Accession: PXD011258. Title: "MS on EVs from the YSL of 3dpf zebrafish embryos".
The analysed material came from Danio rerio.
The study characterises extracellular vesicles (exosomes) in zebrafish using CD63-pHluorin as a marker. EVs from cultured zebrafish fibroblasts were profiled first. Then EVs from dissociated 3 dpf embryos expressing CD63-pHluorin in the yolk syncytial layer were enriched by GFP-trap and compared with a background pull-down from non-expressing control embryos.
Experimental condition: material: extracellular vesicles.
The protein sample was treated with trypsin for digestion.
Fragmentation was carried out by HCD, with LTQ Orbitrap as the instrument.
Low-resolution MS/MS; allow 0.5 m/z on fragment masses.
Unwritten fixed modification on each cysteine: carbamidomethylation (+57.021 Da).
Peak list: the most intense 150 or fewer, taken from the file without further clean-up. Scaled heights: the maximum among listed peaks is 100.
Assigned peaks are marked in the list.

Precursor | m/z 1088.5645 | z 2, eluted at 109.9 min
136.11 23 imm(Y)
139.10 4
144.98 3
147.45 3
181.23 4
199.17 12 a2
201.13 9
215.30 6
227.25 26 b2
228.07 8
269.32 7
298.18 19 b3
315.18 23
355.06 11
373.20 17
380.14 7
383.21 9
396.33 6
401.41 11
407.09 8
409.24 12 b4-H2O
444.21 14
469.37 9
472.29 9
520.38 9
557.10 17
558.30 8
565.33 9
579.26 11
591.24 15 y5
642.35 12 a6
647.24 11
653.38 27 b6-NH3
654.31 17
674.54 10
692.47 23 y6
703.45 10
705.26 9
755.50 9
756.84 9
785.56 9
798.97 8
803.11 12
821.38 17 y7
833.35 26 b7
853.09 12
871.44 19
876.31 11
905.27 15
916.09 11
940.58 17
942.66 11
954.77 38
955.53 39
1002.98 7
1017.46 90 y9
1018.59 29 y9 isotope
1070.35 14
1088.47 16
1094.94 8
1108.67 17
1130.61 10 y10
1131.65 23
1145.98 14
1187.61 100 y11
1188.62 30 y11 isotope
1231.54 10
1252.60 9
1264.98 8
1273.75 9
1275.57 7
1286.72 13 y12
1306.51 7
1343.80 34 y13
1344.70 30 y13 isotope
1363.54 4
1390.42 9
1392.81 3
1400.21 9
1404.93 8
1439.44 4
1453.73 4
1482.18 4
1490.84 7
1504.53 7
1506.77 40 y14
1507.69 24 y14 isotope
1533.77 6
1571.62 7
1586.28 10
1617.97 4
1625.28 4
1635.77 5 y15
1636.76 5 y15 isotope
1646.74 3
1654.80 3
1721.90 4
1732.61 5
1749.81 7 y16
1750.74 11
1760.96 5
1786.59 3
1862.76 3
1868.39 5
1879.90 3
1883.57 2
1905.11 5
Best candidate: ILAENEYGVGLPVETMEAIK 0.99
Calculated monoisotopic mass: 2175.1133 Da
Precursor mass error: +0.5 ppm
Backbone bonds with an ion: 13 of 19
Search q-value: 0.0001
Residues whose order the peaks leave open: P12-V13, M16-K20